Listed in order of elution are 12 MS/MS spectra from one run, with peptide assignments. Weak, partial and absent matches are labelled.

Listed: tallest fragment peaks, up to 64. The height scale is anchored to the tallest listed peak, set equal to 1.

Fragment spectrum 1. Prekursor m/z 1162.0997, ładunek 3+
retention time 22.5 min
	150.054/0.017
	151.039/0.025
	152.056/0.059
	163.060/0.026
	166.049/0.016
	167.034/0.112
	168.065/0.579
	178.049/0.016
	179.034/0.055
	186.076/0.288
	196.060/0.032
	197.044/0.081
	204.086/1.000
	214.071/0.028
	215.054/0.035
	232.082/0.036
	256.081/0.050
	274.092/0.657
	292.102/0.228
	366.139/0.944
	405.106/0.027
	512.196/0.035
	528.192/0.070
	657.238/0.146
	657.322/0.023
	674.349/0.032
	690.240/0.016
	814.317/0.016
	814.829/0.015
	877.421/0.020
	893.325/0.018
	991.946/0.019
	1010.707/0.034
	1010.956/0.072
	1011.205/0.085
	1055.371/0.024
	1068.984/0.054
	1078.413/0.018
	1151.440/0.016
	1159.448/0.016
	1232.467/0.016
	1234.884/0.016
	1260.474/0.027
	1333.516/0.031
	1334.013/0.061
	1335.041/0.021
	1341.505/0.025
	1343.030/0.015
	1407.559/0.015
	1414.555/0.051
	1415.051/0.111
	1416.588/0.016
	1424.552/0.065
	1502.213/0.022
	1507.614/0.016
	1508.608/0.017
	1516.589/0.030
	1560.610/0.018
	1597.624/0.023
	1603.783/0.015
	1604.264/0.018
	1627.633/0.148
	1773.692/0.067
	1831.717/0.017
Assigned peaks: none made
Peptide matches: not identified

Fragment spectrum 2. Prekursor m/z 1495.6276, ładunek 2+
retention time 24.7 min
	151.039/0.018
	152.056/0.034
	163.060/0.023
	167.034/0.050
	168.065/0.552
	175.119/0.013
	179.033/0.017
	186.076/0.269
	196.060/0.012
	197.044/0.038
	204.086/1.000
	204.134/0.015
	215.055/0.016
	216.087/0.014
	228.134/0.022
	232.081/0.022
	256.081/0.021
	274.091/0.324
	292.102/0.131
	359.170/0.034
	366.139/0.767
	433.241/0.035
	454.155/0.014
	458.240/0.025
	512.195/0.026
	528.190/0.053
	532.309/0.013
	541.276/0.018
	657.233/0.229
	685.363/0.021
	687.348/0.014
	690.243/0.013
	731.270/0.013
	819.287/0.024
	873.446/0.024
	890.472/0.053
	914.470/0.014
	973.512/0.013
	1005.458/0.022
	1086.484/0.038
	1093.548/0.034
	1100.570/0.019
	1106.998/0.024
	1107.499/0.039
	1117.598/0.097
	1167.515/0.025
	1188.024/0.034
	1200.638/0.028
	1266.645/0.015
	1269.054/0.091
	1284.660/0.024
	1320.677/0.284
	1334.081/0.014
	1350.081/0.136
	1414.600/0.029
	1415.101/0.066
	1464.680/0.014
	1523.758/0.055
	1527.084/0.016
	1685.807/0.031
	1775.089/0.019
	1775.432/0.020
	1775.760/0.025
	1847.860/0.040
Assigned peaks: 204.086 = HexNAc oxonium | 366.139 = HexHexNAc oxonium | 168.065 = HexNAc-2H2O oxonium | 274.091 = NeuAc-H2O oxonium | 1320.677 = Y1 | 186.076 = HexNAc-H2O oxonium | 657.233 = HexHexNAcNeuAc oxonium | 292.102 = NeuAc oxonium | 1117.598 = Y0 | 1523.758 = Y2 | 528.190 = Hex2HexNAc oxonium | 890.472 = y8 | 1847.860 = Y4 | 433.241 = y4 | 359.170 = int. PFN | 1685.807 = Y3 | 458.240 = int. PFNV | 873.446 = y8-NH3 | 228.134 = b2 | 1005.458 = Y5²⁺ | 685.363 = b6 | 204.134 = y2 | 687.348 = int. PFNVTQ | 914.470 = b8 | 532.309 = y5
Peptide matches: {"VQPFNVTQGK with an N-glycan of about 1873 Da, composition not settled": 0.90}

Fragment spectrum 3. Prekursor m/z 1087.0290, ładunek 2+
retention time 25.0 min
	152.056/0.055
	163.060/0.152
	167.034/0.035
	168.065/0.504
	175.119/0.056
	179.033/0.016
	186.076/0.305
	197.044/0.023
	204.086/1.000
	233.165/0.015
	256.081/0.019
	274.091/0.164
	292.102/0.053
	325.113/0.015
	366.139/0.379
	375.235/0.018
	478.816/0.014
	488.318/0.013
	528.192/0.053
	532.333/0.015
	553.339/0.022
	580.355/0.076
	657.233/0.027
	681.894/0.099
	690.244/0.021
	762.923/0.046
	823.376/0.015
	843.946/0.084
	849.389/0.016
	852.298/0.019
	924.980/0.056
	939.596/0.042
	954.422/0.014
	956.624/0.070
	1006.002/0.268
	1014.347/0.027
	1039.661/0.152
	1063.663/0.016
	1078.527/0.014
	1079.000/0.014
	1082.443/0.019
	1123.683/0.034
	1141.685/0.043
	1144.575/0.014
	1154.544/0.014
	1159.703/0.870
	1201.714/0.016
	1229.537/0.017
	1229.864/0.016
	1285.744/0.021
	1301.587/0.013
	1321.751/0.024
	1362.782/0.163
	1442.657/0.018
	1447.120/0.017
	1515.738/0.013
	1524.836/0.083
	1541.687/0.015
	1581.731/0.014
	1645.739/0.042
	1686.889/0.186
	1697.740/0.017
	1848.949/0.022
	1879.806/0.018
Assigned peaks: 204.086 = HexNAc oxonium | 1159.703 = Y1 | 168.065 = HexNAc-2H2O oxonium | 366.139 = HexHexNAc oxonium | 186.076 = HexNAc-H2O oxonium | 1686.889 = Y4 | 1362.782 = Y2 | 681.894 = Y2²⁺ | 843.946 = Y4²⁺ | 1524.836 = Y3 | 580.355 = Y1²⁺ | 956.624 = Y0 | 175.119 = y1 | 924.980 = Y5²⁺ | 528.192 = Hex2HexNAc oxonium | 762.923 = Y3²⁺ | 1848.949 = Y5 | 375.235 = y3 | 478.816 = Y0²⁺ | 488.318 = y4
Peptide matches: {"KLLNLTVR plus an N-glycan near 1216 Da; its composition is open": 0.90}

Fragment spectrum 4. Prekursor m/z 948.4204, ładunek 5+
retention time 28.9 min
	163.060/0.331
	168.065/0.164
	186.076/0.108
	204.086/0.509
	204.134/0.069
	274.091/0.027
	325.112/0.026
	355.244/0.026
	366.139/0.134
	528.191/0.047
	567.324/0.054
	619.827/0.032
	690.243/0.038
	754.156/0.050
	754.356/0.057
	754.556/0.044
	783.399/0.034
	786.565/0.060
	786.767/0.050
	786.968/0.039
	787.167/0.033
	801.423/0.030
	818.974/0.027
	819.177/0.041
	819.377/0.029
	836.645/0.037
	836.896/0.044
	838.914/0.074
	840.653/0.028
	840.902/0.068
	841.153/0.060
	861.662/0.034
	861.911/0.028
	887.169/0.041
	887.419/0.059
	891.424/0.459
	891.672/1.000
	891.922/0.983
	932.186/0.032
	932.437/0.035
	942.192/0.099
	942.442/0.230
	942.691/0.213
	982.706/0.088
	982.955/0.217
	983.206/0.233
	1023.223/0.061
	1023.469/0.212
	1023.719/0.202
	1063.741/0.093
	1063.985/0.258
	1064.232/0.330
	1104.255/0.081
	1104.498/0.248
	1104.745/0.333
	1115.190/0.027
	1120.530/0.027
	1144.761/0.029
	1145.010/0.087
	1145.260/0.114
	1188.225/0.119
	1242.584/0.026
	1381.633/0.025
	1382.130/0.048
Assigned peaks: 891.672 = Y1⁴⁺+i | 891.922 = Y1⁴⁺+2i | 204.086 = HexNAc oxonium | 891.424 = Y1⁴⁺ | 983.206 = Y3⁴⁺+2i | 942.442 = Y2⁴⁺+i | 982.955 = Y3⁴⁺+i | 942.691 = Y2⁴⁺+2i | 1023.469 = Y4⁴⁺+i | 1023.719 = Y4⁴⁺+2i | 168.065 = HexNAc-2H2O oxonium | 366.139 = HexHexNAc oxonium | 1188.225 = Y1³⁺ | 186.076 = HexNAc-H2O oxonium | 942.192 = Y2⁴⁺ | 982.706 = Y3⁴⁺ | 838.914 = b15²⁺ | 204.134 = y2 | 840.902 = Y0⁴⁺+i | 1023.223 = Y4⁴⁺ | 841.153 = Y0⁴⁺+2i | 887.419 = b16-NH3²⁺ | 567.324 = b5 | 528.191 = Hex2HexNAc oxonium | 783.399 = b7 | 619.827 = b11²⁺ | 801.423 = y7 | 840.653 = Y0⁴⁺ | 1120.530 = Y0³⁺ | 355.244 = b3
Peptide matches: {"VVRPDSELGERPPEDN[+1378.4757]QSFQYDHEAFLGK": 0.90}
Calculated monoisotopic mass: 4737.0611 Da
Order not shown by the fragments: V1-R3, P4-D5, S6-E7, L8-R11, P12-D15, N16-D22, H23-L27, G28-K29

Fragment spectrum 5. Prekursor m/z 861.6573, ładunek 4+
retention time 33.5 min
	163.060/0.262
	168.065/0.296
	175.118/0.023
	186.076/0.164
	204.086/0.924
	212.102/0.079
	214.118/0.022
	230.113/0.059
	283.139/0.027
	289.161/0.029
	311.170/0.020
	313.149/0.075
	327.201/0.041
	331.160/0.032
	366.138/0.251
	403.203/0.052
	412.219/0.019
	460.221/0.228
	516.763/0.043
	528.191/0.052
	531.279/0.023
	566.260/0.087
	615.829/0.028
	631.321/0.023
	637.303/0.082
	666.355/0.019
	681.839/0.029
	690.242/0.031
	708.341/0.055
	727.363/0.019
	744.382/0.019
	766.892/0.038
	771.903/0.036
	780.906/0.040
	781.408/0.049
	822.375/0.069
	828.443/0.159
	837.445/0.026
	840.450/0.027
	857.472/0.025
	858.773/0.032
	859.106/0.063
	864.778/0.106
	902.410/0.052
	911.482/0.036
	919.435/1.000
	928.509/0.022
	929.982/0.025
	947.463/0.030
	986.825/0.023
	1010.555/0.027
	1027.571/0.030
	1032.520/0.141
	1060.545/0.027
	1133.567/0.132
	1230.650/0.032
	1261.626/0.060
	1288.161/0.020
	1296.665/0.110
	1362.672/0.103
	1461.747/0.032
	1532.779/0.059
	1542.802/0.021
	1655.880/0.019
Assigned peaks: none made
Peptide matches: none found

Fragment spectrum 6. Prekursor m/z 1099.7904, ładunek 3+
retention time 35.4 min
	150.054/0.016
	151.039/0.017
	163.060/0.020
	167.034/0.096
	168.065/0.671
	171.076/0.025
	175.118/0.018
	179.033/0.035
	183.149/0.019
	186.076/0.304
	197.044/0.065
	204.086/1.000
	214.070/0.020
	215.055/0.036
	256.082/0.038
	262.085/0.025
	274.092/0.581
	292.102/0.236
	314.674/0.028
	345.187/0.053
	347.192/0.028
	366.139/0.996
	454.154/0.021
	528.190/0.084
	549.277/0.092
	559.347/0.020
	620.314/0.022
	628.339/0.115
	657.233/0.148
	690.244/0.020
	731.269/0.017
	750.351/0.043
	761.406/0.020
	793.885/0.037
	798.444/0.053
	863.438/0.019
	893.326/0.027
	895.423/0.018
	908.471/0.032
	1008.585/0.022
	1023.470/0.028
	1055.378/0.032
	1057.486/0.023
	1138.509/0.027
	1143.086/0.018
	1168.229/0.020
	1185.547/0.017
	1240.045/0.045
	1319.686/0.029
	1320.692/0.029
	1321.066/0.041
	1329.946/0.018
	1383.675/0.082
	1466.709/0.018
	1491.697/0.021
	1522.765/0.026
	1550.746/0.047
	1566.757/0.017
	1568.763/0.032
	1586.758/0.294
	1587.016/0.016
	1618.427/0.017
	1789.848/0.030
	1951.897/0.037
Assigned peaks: 204.086 = HexNAc oxonium | 366.139 = HexHexNAc oxonium | 168.065 = HexNAc-2H2O oxonium | 274.092 = NeuAc-H2O oxonium | 186.076 = HexNAc-H2O oxonium | 1586.758 = Y1 | 292.102 = NeuAc oxonium | 657.233 = HexHexNAcNeuAc oxonium | 528.190 = Hex2HexNAc oxonium | 1383.675 = Y0 | 1951.897 = Y3 | 793.885 = Y1²⁺ | 908.471 = y8 | 1789.848 = Y2 | 347.192 = y3 | 1138.509 = Y5²⁺ | 262.085 = b2 | 761.406 = y7 | 559.347 = y5 | 895.423 = Y2²⁺
Peptide matches: {"N[+1913.6770]M[+15.9949]TLFSDLVAEK": 0.90}
Calculated monoisotopic mass: 3296.3522 Da
Order not shown by the fragments: N1-M2, T3-L4, S6-D7, L8-V9, A10-K12

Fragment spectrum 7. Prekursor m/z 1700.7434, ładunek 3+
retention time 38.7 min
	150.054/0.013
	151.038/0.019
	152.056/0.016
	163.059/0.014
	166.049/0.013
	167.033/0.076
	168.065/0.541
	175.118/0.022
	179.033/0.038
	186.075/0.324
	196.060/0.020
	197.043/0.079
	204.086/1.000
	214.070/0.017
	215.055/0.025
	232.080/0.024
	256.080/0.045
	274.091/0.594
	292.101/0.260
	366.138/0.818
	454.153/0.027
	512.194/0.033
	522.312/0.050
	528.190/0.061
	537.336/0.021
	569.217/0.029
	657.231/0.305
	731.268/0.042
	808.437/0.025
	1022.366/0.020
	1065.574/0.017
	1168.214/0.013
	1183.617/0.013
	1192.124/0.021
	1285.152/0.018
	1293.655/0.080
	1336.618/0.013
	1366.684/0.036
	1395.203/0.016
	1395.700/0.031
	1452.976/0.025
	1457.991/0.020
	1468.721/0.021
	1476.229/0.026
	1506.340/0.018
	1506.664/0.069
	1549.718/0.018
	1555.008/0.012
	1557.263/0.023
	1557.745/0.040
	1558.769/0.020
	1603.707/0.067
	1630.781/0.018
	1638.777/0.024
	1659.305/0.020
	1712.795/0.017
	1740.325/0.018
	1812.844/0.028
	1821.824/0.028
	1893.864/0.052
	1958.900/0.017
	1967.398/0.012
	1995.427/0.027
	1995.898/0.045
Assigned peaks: none made
Peptide matches: no confident match

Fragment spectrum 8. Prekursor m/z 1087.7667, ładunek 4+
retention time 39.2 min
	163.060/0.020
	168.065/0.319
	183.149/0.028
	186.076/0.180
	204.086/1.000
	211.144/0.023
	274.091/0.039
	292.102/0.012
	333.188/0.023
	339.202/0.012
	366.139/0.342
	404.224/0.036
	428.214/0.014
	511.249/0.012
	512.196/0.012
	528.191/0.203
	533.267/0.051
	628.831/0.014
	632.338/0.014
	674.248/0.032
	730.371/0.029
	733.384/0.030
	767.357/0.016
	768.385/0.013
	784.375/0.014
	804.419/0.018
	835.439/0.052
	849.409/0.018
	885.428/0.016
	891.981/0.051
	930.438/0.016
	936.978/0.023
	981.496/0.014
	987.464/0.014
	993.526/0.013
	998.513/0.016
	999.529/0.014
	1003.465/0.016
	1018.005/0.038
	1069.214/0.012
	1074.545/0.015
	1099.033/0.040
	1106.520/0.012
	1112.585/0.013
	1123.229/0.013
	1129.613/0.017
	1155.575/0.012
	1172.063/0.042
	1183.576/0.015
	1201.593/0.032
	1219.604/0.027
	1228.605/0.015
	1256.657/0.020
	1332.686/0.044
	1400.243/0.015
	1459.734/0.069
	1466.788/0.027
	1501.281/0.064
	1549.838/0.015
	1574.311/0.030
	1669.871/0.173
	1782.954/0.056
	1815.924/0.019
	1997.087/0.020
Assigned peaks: 204.086 = HexNAc oxonium | 366.139 = HexHexNAc oxonium | 168.065 = HexNAc-2H2O oxonium | 528.191 = Hex2HexNAc oxonium | 186.076 = HexNAc-H2O oxonium | 1501.281 = Y2²⁺ | 533.267 = y5 | 404.224 = y4 | 1574.311 = Y2+Fuc²⁺ | 733.384 = y7 | 183.149 = int. LP-CO | 1466.788 = y14 | 211.144 = int. LP | 333.188 = y3 | 1256.657 = y12 | 804.419 = y8 | 1129.613 = b11 | 885.428 = b9-H2O | 998.513 = b10-H2O | 428.214 = b4 | 632.338 = y6 | 784.375 = b8-H2O | 628.831 = y12²⁺ | 1112.585 = b11-NH3 | 512.196 = HexHexNAcFuc oxonium | 511.249 = b5-H2O | 339.202 = int. PLQ
Peptide matches: {"EANLTSSVTILPLPLQNATVEAGTR, glycosylated (about 1753 Da of glycan, composition uncertain)": 0.90}

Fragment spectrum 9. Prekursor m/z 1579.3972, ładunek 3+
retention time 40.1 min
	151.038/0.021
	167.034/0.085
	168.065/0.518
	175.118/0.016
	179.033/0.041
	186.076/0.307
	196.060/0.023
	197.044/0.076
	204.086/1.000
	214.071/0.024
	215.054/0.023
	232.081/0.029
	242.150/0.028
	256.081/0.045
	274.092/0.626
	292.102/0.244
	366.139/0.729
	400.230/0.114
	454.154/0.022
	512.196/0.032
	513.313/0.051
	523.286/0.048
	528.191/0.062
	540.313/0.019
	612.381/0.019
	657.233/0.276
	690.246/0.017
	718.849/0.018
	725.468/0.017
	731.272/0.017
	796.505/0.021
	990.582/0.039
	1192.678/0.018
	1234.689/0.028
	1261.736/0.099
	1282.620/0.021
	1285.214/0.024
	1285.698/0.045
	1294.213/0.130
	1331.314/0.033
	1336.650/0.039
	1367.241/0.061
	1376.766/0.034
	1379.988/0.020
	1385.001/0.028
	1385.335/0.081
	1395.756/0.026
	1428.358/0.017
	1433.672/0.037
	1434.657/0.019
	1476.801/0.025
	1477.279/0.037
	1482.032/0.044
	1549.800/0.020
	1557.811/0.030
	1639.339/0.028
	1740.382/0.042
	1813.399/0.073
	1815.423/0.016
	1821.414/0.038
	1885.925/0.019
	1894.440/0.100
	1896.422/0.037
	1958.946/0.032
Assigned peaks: none made
Peptide matches: unknown

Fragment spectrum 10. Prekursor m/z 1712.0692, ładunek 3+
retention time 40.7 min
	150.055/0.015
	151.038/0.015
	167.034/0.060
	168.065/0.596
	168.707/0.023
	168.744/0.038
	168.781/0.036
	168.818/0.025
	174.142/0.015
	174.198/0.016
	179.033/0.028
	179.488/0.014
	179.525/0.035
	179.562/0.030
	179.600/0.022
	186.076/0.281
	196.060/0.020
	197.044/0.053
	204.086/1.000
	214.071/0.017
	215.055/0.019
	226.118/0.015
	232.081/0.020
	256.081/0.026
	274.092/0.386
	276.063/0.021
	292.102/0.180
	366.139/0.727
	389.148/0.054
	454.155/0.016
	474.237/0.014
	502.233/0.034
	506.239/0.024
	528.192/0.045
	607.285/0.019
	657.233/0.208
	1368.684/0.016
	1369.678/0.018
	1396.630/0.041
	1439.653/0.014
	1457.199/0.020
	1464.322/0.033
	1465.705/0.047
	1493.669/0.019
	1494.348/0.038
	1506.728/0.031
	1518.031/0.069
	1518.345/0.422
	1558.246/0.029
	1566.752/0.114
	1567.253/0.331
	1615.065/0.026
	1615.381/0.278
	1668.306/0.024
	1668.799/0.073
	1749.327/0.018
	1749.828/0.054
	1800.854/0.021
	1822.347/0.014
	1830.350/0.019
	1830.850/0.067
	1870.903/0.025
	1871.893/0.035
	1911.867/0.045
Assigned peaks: 204.086 = HexNAc oxonium | 366.139 = HexHexNAc oxonium | 168.065 = HexNAc-2H2O oxonium | 274.092 = NeuAc-H2O oxonium | 1567.253 = Y1²⁺+i | 186.076 = HexNAc-H2O oxonium | 657.233 = HexHexNAcNeuAc oxonium | 292.102 = NeuAc oxonium | 1566.752 = Y1²⁺ | 1668.799 = Y2²⁺+i | 1830.850 = Y4²⁺+i | 1749.828 = Y3²⁺+i | 389.148 = b3 | 528.192 = Hex2HexNAc oxonium | 1871.893 = b16+i | 502.233 = b4 | 1870.903 = b16 | 1668.306 = Y2²⁺ | 506.239 = y4 | 276.063 = int. C[+57.0215]D | 1830.350 = Y4²⁺ | 607.285 = y5 | 1369.678 = b12+i | 1749.327 = Y3²⁺ | 1368.684 = b12 | 226.118 = int. PQ | 474.237 = a4
Peptide matches: {"IC[+57.0215]DLLVANNHFAHFFAPQNLTNMNK, glycosylated (about 2205 Da of glycan, composition uncertain)": 0.90}

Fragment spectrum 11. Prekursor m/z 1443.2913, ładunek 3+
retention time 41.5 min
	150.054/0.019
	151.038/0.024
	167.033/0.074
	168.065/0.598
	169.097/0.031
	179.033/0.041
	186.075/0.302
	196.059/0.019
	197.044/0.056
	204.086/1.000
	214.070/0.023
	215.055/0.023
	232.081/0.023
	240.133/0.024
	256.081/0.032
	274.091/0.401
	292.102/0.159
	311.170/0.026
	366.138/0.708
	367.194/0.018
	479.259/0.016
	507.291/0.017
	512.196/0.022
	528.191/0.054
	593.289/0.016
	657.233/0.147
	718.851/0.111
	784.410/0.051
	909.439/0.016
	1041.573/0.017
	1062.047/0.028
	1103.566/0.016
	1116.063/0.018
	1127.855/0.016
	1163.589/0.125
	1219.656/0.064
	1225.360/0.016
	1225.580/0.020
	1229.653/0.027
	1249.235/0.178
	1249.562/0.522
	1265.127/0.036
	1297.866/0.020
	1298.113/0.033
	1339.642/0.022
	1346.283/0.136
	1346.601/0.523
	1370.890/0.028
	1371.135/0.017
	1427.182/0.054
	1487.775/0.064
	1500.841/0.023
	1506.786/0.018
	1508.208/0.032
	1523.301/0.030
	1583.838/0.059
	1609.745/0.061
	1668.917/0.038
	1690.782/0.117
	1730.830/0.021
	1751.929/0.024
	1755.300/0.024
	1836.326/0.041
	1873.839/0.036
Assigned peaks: none made
Peptide matches: unknown

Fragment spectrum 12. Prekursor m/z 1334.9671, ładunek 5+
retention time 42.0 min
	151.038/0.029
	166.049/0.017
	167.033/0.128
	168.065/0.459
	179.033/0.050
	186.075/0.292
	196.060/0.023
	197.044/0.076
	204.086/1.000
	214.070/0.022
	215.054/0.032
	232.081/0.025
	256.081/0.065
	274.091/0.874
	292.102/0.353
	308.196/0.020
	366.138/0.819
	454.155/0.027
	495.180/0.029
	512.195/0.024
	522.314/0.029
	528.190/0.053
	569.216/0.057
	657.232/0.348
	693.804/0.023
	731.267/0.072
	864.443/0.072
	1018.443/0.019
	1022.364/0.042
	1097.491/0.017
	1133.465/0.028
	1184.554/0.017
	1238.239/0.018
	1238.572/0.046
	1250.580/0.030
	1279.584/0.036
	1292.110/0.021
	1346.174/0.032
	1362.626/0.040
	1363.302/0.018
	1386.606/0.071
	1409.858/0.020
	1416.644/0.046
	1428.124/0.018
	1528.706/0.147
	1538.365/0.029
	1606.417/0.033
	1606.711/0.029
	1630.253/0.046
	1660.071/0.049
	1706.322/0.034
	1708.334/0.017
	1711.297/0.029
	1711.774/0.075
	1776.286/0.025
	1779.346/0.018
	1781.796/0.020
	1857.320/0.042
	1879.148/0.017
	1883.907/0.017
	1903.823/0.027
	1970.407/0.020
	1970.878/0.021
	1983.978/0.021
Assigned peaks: none made
Peptide matches: no confident match

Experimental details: Cleaved with trypsin. These are HCD spectra.